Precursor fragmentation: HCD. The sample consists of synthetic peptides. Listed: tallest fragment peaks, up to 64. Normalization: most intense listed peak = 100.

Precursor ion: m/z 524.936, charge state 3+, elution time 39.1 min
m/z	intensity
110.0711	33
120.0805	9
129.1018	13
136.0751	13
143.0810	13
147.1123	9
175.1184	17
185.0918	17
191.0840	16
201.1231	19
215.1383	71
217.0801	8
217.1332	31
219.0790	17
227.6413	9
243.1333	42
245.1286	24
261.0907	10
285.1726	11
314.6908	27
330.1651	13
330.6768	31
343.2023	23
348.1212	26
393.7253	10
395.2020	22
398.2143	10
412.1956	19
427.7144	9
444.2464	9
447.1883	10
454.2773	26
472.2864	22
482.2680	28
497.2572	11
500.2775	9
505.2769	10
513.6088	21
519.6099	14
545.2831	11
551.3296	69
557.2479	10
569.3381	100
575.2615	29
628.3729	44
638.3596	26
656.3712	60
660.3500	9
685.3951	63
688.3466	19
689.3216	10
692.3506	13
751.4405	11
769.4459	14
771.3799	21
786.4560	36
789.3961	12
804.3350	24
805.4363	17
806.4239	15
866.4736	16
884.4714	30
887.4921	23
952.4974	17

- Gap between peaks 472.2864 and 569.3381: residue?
  Delta = 97.0517; match: proline (P) (residue mass 97.0528).

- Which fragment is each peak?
  - y1 +R, 175.12
- y4 +SPI, 472.29
- y5 +P, 569.34
- y5^2+, 285.17
- y6 +S, 656.37
- b2 +LE, 243.13
- b3 +S, 330.17
- b6 +MEV, 689.32
- b7 +D, 804.34
- y4-H2O, 454.28
- y4-H2O^2+, 227.64
- y5-H2O, 551.33
- y6-H2O, 638.36
- y7-H2O, 751.44
- y8-H2O, 866.47
- a2, 215.14
- int(ESM), 348.12
- int(SMEV), 447.19

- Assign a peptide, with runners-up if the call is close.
  LESMEVDLSPSPIR - confident

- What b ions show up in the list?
  b2, b3, b6 and b7.

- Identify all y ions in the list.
  y1, y4, y5 and y6.